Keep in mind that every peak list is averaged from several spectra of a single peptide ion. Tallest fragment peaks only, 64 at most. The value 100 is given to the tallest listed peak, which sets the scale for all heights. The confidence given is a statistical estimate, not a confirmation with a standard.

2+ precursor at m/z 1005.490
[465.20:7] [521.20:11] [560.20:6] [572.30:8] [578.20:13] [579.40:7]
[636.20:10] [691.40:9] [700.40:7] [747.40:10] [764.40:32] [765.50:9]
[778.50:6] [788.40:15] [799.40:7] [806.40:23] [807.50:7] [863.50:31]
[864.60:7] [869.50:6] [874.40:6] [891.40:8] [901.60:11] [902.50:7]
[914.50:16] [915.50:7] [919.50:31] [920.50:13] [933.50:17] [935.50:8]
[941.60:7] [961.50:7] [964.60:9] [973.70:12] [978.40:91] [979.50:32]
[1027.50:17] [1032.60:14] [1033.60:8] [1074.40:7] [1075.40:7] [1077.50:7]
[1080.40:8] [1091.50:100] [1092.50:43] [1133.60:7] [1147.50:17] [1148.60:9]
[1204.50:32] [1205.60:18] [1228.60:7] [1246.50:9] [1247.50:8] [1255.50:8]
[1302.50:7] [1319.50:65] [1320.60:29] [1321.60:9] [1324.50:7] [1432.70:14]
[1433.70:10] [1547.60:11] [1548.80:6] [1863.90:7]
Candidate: IGEYDIDILDVQDNM[+15.9949]IK
Probability correct: 0.99
Modified residues: oxidation on M15 | Molecular formula: C87H140N20O32S | Share of listed intensity explained: 78% | Backbone bonds with an ion: 11 of 16 | Protein: UPF0053 inner membrane protein YfjD (yfjD, P37908)
Fragment annotation: y(4) = 521.20, y(5) = 636.20, y(6) = 764.40, y(7) = 863.50, y(8) = 978.40, y(9) = 1091.50, y(10) = 1204.50, y(11) = 1319.50, y(12) = 1432.70, y(13) = 1547.60, b(5) = 578.20, b(6) = 691.40, b(7) = 806.40, b(8) = 919.50, b(9) = 1032.60, b(10) = 1147.50, b(11) = 1246.50, b(16) = 1863.90, y(6)-NH3 = 747.40, y(8)-NH3 = 961.50, y(9)-NH3 = 1074.40, y(11)-NH3 = 1302.50, b(5)-H2O = 560.20, b(7)-H2O = 788.40, b(11)-H2O = 1228.60, a(7) = 778.50, a(8) = 891.40, y(6) M+1 = 765.50, b(7) M+1 = 807.50, y(7) M+1 = 864.60, b(8) M+1 = 920.50, y(8) M+1 = 979.50, b(9) M+1 = 1033.60, y(9) M+1 = 1092.50, b(10) M+1 = 1148.60, y(10) M+1 = 1205.60, b(11) M+1 = 1247.50, y(11) M+1 = 1320.60, y(12) M+1 = 1433.70

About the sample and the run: Sample source (organism): Escherichia coli. MS/MS fragmentation: CID. Expect fragment mass errors of up to 0.5 m/z.